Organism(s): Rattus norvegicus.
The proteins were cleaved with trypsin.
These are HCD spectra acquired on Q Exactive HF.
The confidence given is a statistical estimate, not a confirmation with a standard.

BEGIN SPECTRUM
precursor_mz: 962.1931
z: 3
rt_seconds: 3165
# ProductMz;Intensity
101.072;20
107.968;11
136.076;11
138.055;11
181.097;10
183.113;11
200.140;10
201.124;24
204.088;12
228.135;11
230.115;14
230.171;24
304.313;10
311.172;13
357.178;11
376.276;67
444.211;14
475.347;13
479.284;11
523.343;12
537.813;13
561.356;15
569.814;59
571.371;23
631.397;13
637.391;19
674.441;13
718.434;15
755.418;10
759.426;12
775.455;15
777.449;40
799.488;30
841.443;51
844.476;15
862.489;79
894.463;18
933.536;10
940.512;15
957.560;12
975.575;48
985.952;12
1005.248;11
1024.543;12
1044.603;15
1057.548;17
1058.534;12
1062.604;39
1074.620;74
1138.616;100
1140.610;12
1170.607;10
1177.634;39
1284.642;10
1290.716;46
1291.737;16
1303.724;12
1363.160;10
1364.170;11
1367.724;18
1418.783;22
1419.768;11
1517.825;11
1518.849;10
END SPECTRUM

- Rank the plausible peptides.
  [TMT6plex]-LLDFGSLSN[Deamidated]LQVTQPTVGM[Oxidation]NFK[TMT6plex], 0.99

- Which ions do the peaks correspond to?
  376.276 -> y1+, 523.343 -> y2+, 637.391 -> y3+, 841.443 -> y5+, 940.512 -> y6+, 1138.616 -> y8+, 569.814 -> y8++, 1367.724 -> y10+, 571.371 -> b3+, 718.434 -> b4+, 775.455 -> b5+, 862.489 -> b6+, 975.575 -> b7+, 1062.604 -> b8+, 1177.634 -> b9+, 1290.716 -> b10+, 1418.783 -> b11+, 1517.825 -> b12+, 777.449 -> y5-CH4SO+, 1024.543 -> y7-NH3+, 1074.620 -> y8-CH4SO+, 537.813 -> y8-CH4SO++, 1303.724 -> y10-CH4SO+, 844.476 -> b6-H2O+, 957.560 -> b7-H2O+, 1044.603 -> b8-H2O+, 183.113 -> int SL-H2O, 200.140 -> int QV-CO, 201.124 -> int SL, 228.135 -> int QV, 230.115 -> int TQ, 357.178 -> int N[Deamidated]LQ, 444.211 -> int SN[Deamidated]LQ, 101.072 -> imm Q, 230.171 -> intact tag

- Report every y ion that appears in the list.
  y1, y2, y3, y5, y6, y8 and y10.

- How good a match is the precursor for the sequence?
  Theoretical m/z 962.1892; mass error +4.1 ppm.